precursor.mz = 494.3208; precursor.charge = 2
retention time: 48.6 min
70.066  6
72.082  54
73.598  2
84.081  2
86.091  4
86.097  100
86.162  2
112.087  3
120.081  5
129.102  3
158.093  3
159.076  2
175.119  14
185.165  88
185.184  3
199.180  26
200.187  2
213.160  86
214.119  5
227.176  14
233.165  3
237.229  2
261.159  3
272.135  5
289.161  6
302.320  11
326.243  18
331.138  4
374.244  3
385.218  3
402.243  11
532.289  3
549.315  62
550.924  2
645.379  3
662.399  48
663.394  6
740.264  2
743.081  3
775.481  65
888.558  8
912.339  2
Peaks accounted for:
* 72.082 = imm. V
* 86.097 = imm. L/I
* 112.087 = imm. R-NH3
* 120.081 = imm. F
* 158.093 = y1-NH3
* 175.119 = y1
* 185.165 = a2
* 199.180 = internal LL-CO
* 213.160 = b2
* 227.176 = internal LL
* 233.165 = internal IF-CO
* 261.159 = internal IF
* 272.135 = y2-NH3
* 289.161 = y2
* 326.243 = b3
* 374.244 = internal LIF
* 385.218 = y3-NH3
* 402.243 = y3
* 532.289 = y4-NH3
* 549.315 = y4
* 662.399 = y5
* 775.481 = y6
* 888.558 = y7
Call: VLLIFLNR (medium, 70%); alternatively VLIIFLNR (very low, 25%)
Mass alone cannot separate the I and L versions.
Neutral mass: 986.627 Da

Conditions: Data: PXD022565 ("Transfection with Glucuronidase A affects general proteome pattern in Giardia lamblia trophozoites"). Sample species: Giardia duodenalis assemblage B. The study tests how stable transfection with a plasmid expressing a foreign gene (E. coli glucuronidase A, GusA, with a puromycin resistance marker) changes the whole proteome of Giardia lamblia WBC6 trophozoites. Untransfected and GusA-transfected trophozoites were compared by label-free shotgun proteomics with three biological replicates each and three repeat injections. Cleaved with trypsin. Mass spectrometer: Q Exactive HF. Fragmentation method: HCD.